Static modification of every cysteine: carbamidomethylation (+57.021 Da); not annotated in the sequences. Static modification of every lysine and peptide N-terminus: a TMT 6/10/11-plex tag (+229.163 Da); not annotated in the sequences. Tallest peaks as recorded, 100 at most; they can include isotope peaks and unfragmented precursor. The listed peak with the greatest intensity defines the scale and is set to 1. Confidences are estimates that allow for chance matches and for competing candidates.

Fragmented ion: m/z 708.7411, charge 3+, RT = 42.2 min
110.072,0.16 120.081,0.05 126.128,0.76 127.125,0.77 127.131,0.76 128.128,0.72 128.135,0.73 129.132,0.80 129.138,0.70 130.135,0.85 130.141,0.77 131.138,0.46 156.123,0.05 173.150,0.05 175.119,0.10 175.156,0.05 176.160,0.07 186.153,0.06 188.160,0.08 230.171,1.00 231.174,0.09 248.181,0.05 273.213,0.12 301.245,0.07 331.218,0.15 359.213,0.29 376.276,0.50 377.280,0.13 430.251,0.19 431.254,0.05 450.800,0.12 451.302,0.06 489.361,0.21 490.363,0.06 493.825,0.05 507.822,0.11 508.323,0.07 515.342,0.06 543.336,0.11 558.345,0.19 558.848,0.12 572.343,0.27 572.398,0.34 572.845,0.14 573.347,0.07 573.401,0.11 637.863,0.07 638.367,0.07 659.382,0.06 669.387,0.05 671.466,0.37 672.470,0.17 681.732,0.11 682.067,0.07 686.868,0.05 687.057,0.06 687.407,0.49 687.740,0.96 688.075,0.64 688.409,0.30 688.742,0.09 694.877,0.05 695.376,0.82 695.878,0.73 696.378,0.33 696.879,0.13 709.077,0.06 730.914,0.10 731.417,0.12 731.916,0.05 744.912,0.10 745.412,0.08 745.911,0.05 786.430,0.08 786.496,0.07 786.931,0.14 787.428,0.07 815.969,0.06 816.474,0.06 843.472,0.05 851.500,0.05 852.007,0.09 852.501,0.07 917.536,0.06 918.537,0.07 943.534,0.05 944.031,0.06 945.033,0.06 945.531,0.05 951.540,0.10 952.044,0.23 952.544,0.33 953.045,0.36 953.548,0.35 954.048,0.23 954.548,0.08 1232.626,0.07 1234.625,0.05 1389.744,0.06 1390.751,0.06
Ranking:
#1 EALKNEMDVM[Oxidation]IK, probability 0.99
Modifications: oxidation on M10
Elemental formula: C84[13C]12H165N18[15N]3O27S2
Calculated mass: 2123.1939 Da
Precursor mass error: +3.6 ppm
Share of listed intensity explained: 78%
Bonds covered: 11 of 11
Neutral mass: 2123.201 Da
Residues whose order the peaks leave open: none
Interpreted peaks:
126.128 → reporter
127.125 → reporter
127.131 → reporter
128.128 → reporter
128.135 → reporter
129.132 → reporter
129.138 → reporter
130.135 → reporter
130.141 → reporter
131.138 → reporter
230.171 → whole tag
231.174 → whole tag isotope
331.218 → a_1
359.213 → b_1
376.276 → y_1
377.280 → y_1 isotope
430.251 → b_2
431.254 → b_2 isotope
450.800 → b_4^2+
451.302 → b_4^2+ isotope
489.361 → y_2
490.363 → y_2 isotope
507.822 → b_5^2+
508.323 → b_5^2+ isotope
515.342 → a_3
543.336 → b_3
572.343 → b_6^2+
572.398 → y_3-CH4SO
572.845 → b_6^2+ isotope
573.347 → b_6^2+ 2nd isotope
573.401 → y_3-CH4SO isotope
637.863 → b_7^2+
638.367 → b_7^2+ isotope
671.466 → y_4-CH4SO
672.470 → y_4-CH4SO isotope
686.868 → b_8-NH3^2+
687.407 → p-CH4SO^3+
687.740 → p-CH4SO^3+ isotope
688.075 → p-CH4SO^3+ 2nd isotope
688.409 → p-CH4SO^3+ 3rd isotope
695.376 → b_8^2+
695.878 → b_8^2+ isotope
696.378 → b_8^2+ 2nd isotope
696.879 → b_8^2+ 3rd isotope
744.912 → b_9^2+
745.412 → b_9^2+ isotope
745.911 → b_9^2+ 2nd isotope
786.496 → y_5-CH4SO
917.536 → y_6-CH4SO
918.537 → y_6-CH4SO isotope
1389.744 → b_8
1390.751 → b_8 isotope

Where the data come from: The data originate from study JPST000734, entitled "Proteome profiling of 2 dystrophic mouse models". Sample: Mus musculus. Experimental condition: strain: C57BL/6 background; material: tibialis anterior muscle; health: mixed: healthy and Duchenne muscular dystrophy models; time: 16 weeks of age; multiplexed genotypes: wild type, mdx, mdx52 (3 mice each); fraction: IEF fraction 60. Proteins were proteolysed with trypsin. The instrument in this experiment was Q Exactive; ions were fragmented by HCD.